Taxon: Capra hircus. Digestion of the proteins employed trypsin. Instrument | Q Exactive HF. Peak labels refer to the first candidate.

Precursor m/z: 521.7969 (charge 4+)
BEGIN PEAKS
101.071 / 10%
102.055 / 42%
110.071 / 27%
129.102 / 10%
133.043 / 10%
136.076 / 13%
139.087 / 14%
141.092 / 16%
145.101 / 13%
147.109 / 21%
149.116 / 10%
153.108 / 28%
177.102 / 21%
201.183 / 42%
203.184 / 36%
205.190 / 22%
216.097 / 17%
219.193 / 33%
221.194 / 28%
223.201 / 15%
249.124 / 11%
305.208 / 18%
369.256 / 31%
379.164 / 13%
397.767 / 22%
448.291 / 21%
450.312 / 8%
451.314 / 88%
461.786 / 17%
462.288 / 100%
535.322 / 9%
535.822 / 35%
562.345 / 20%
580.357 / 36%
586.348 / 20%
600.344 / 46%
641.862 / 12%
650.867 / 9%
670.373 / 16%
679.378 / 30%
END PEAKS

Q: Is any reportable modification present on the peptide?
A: Yes - an iTRAQ 8-plex tag on the N-terminus, an iTRAQ 8-plex tag on K1 and an iTRAQ 8-plex tag on K10.

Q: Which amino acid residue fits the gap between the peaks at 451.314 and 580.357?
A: That is a gap of 129.043, so it matches glutamate (E) (residue mass 129.043).

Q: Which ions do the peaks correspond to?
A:
- 102.06: imm E
- 305.21: whole tag
- 369.26: b1++
- 397.77: b2++
- 451.31: y1+
- 462.29: b3++
- 535.82: b4++
- 562.35: y2-H2O+
- 580.36: y2+
- 600.34: b5++
- 641.86: b6-H2O++
- 650.87: b6++
- 670.37: b7-H2O++
- 679.38: b7++

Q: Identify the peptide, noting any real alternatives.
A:
- (itraq8)-K(itraq8)GEFETGFEK(itraq8): 0.99

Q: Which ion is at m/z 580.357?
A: m/z 580.357: y2+, the last 2 residues (EK), charge 1+.

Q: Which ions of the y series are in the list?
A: y1 and y2.

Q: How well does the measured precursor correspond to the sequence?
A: Theory gives m/z 521.8002; the error is then -6.4 ppm.